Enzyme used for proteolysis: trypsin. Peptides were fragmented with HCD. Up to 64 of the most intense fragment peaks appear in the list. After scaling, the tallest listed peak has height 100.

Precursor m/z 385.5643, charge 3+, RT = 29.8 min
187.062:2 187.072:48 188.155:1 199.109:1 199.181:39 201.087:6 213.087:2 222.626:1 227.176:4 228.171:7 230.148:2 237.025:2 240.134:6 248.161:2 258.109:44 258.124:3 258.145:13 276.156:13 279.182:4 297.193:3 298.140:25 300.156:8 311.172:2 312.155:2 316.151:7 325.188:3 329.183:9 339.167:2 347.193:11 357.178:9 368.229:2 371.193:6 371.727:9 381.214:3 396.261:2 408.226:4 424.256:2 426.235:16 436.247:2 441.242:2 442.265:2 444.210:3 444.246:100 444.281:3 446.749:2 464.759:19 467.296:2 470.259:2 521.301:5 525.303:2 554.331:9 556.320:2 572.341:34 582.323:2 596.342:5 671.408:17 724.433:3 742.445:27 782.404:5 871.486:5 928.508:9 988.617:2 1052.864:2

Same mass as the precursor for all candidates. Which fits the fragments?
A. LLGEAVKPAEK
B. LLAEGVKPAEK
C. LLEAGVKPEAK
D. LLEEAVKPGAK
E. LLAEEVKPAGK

Which one? A, LLGEAVKPAEK.

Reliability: 99%
Annotated peaks: 276.156 (y2), 347.193 (y3), 444.246 (y4), 222.626 (y4^2+), 572.341 (y5), 671.408 (y6), 742.445 (y7), 371.727 (y7^2+), 871.486 (y8), 436.247 (y8^2+), 928.508 (y9), 464.759 (y9^2+), 521.301 (y10^2+), 227.176 (b2), 258.145 (y2-H2O), 329.183 (y3-H2O), 426.235 (y4-H2O), 554.331 (y5-H2O), 724.433 (y7-H2O), 199.181 (a2), 187.072 (GE internal), 201.087 (EA internal), 228.171 (VK internal), 258.109 (GEA internal), 297.193 (KPA internal), 298.140 (PAE internal), 300.156 (LGE internal), 357.178 (GEAV internal), 371.193 (LGEA internal), 396.261 (AVKP internal)